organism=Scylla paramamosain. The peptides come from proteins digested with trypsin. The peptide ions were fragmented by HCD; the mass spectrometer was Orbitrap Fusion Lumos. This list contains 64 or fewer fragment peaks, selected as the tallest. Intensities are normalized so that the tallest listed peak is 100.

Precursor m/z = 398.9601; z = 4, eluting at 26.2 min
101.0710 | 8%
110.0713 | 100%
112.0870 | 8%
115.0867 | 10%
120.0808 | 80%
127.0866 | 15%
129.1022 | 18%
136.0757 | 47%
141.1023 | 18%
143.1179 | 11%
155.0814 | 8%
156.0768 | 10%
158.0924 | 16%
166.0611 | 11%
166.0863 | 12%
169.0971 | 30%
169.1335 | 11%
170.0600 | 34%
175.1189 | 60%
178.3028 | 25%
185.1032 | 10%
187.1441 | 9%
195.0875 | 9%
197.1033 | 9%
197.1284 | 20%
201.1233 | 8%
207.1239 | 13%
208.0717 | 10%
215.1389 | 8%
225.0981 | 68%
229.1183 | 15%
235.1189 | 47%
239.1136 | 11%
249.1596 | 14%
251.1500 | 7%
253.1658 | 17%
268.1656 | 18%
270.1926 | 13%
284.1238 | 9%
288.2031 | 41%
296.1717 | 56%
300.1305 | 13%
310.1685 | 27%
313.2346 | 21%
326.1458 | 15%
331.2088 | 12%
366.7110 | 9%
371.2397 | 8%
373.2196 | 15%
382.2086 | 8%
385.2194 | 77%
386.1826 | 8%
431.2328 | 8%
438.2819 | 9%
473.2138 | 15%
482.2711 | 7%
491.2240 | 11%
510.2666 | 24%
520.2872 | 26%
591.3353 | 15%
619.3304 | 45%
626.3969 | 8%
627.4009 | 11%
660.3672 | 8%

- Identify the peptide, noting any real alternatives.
  1. IRDPHLEQLSHTF - 0.99

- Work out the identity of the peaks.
  101.0710 = immonium Q, 110.0713 = immonium H, 112.0870 = immonium R-NH3, 120.0808 = immonium F, 127.0866 = b2-NH3^2, 166.0863 = y1, 253.1658 = b2-NH3, 270.1926 = b2, 310.1685 = b5^2, 326.1458 = internal-SHT, 366.7110 = b6^2, 385.2194 = b3, 386.1826 = y3-H2O, 431.2328 = b7^2, 473.2138 = y4-H2O, 482.2711 = b4, 491.2240 = y4, 591.3353 = a5, 619.3304 = b5

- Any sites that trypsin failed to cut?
  Missed cleavage count: 1; located after R2.

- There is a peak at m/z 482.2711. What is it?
  The signal at m/z 482.2711 corresponds to b4, namely the first 4 residues (IRDP), charge 1+.